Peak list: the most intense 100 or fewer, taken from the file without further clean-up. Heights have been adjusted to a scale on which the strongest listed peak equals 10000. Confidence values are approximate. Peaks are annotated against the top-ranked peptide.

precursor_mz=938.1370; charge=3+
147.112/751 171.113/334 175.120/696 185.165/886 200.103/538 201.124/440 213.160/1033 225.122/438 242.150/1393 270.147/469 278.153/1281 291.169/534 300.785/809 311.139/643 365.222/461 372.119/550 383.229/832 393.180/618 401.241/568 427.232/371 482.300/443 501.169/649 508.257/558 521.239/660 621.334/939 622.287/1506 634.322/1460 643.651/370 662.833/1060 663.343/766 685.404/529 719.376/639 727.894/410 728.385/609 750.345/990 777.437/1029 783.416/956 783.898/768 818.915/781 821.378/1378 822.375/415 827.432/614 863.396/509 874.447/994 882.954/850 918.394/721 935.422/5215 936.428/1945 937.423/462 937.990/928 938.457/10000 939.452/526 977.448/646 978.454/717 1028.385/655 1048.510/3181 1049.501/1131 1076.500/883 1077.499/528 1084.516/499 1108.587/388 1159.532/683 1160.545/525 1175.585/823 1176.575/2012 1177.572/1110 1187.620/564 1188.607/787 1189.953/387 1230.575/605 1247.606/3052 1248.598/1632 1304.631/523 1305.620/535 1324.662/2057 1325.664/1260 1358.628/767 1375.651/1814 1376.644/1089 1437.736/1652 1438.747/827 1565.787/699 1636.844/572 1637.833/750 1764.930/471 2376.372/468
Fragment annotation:
y(1) +K: 147.11
y(2) +M: 278.15
y(3) +D: 393.18
y(4) +Q: 521.24
y(5) +T: 622.29
y(6) +Q: 750.35
y(7) +A: 821.38
y(8) +N: 935.42
y(9) +I: 1048.51
y(10) +Q: 1176.58
y(11) +A: 1247.61
y(12) +Q: 1375.65
b(2) +LQ: 242.15
b(4) +EH: 508.26
b(5) +L: 621.33
b(6) +R: 777.44
b(9) +PYA: 1108.59
b(11) +TD: 1324.66
b(11)²⁺: 662.83
b(12) +L: 1437.74
b(12)²⁺: 719.38
b(13) +Q: 1565.79
b(13)²⁺: 783.42
b(14) +A: 1636.84
b(14)²⁺: 818.92
b(15)²⁺ +Q: 882.95
y(8)-NH3: 918.39
y(10)-NH3: 1159.53
y(11)-NH3: 1230.58
y(12)-NH3: 1358.63
b(2)-NH3: 225.12
b(15)-NH3²⁺: 874.45
int(QA): 200.10
int(AQIN): 427.23
y(7)+i: 822.38
y(8)+i: 936.43
y(10)-NH3+i: 1160.55
y(10)+i: 1177.57
y(11)+i: 1248.60
b(11)+i: 1325.66
y(12)+i: 1376.64
b(12)+i: 1438.75
b(14)+i: 1637.83
Proposed peptide: LQEHLRPYATDLQAQINAQTQDMK 0.99
PTMs: none
Theoretical neutral mass: 2811.3974 Da
Mass error: -2.9 ppm
Share of listed intensity explained: 58%
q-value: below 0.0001
From protein: Apolipoprotein A-IV (Apoa4, P02651)
Protein positions: 131-154
Protein's organism: Rattus norvegicus
Precursor neutral mass: 2811.389 Da

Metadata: Organism: Rattus norvegicus. Experimental condition: strain: Sprague-Dawley; material: liver; treatment: none (standard diet alone); dose: 0 mg/kg body weight; medium: standard diet; time: 12 weeks. Protease for the digest: trypsin. Instrument: Q Exactive (fragmentation by HCD).